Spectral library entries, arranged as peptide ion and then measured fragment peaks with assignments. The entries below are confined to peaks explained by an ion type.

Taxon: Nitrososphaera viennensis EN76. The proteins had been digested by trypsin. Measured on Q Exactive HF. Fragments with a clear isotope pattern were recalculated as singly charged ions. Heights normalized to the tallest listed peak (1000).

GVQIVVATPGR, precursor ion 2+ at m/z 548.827
MZ=84.045|INT=106 [Imm-Q-NH3]
MZ=86.097|INT=573 [Imm-L/I]
MZ=101.071|INT=357 [Imm-Q]
MZ=112.087|INT=55 [Imm-R-NH3]
MZ=129.102|INT=1000 [a2]
MZ=143.118|INT=391 [int. VA-CO]
MZ=157.097|INT=240 [b2]
MZ=171.113|INT=124 [int. VA]
MZ=175.119|INT=228 [y1]
MZ=185.165|INT=228 [int. IV-CO]
MZ=213.160|INT=81 [int. IV]
MZ=214.155|INT=108 [int. QI-CO]
MZ=242.150|INT=78 [int. QI]
MZ=285.155|INT=721 [b3]
MZ=312.166|INT=87 [y3-NH3]
MZ=329.193|INT=124 [y3]
MZ=370.245|INT=55 [a4]
MZ=398.240|INT=213 [b4]
MZ=430.240|INT=214 [y4]
MZ=501.277|INT=414 [y5]
MZ=600.345|INT=787 [y6]
MZ=699.414|INT=925 [y7]
MZ=812.498|INT=417 [y8]
Confidence in the match: 0.99